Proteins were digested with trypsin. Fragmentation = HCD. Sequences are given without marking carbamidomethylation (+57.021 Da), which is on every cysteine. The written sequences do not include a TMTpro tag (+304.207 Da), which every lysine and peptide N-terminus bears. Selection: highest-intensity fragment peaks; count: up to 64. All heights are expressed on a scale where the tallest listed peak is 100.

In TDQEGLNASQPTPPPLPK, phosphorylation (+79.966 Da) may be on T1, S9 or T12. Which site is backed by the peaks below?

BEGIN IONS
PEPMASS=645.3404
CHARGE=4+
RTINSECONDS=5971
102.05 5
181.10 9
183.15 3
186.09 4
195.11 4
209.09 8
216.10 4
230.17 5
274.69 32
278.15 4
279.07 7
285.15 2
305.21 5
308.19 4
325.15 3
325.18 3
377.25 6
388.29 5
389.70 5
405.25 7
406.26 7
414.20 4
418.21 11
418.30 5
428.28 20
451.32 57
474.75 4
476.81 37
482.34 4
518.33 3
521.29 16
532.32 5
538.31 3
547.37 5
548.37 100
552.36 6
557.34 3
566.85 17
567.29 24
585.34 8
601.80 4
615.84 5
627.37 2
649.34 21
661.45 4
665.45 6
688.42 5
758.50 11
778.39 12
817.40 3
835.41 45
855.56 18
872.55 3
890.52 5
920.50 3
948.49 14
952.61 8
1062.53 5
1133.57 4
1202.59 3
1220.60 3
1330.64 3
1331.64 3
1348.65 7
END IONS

It sits on T12: TDQEGLNASQPT[Phospho]PPPLPK. The fragment evidence, y8^2 at 615.84, b9 at 1220.60 and b10 at 1348.65, agrees with T12 but not with S9. Fits T12, not T1: b2 at 521.29, b3 at 649.34 and b5 at 835.41.

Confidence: confident
Peak assignments:
ion	m/z
imm. E	102.05
int. NA	186.09
int. PP	195.11
int. SQ	216.10
y2^2	274.69
int. PT[Phospho]	279.07
int. GLN	285.15
whole tag	305.21
int. PPL	308.19
int. PPPL	405.25
b1	406.26
int. EGLN	414.20
y5^2	428.28
y1	451.32
y6^2	476.81
y7-98^2	518.33
b2	521.29
y2	548.37
y8-98^2	566.85
y8^2	615.84
b3	649.34
y3	661.45
y4	758.50
b4	778.39
b5-18	817.40
b5	835.41
y5	855.56
a6	920.50
b6	948.49
y6	952.61
b7	1062.53
b8	1133.57
b9-18	1202.59
b9	1220.60
b10-18	1330.64
b10-17	1331.64
b10	1348.65